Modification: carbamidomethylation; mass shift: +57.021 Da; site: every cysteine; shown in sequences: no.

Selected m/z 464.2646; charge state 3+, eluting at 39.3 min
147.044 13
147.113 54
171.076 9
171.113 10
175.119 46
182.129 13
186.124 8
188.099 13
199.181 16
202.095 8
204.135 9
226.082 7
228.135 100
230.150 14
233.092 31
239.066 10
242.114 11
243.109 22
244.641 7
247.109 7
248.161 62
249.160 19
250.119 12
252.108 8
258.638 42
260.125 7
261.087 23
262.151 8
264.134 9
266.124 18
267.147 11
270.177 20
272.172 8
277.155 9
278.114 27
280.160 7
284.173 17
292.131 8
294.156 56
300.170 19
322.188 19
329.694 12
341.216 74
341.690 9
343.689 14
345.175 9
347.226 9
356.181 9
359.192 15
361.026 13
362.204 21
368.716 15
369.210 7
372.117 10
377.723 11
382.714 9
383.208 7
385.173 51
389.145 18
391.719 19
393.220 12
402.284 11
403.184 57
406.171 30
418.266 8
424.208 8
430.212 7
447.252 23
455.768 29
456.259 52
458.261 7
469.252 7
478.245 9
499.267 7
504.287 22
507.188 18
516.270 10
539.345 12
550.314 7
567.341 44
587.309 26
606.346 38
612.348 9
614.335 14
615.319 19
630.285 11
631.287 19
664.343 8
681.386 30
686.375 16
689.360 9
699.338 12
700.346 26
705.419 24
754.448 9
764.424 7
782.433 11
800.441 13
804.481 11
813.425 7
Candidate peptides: {"HQHIAVVSTAVTK": "almost certain"}
Molecular formula: C61H103N19O18
Intensity explained: 31%
Backbone bonds with an ion: 10 of 12
Residues the ladder does not order: H1-Q2, S8-T9
What each peak is:
m/z 147.11: y1
m/z 202.10: b3(2+)
m/z 230.15: y2-H2O
m/z 242.11: internal STA-H2O
m/z 248.16: y2
m/z 258.64: b4(2+)
m/z 260.13: internal STA
m/z 266.12: b2
m/z 294.16: b5(2+)
m/z 322.19: internal HIA
m/z 343.69: b6(2+)
m/z 347.23: y3
m/z 359.19: internal VSTA
m/z 385.17: b3-H2O
m/z 403.18: b3
m/z 418.27: y4
m/z 458.26: precursor-H2O(3+)
m/z 516.27: b4
m/z 587.31: b5
m/z 606.35: y6
m/z 686.38: b6
m/z 705.42: y7
m/z 804.48: y8

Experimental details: Taxon: Bombyx mori. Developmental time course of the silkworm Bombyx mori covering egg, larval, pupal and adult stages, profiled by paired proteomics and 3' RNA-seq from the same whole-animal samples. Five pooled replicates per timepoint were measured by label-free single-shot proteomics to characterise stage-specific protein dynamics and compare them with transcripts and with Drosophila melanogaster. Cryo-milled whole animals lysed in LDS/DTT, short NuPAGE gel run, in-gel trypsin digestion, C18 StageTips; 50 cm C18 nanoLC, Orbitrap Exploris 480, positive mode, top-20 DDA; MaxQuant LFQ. The sample: material: whole animal; time: egg, freshly laid (white); stage: egg. Proteolysis: trypsin. Fragment spectra were generated by HCD and measured on Orbitrap Exploris 480.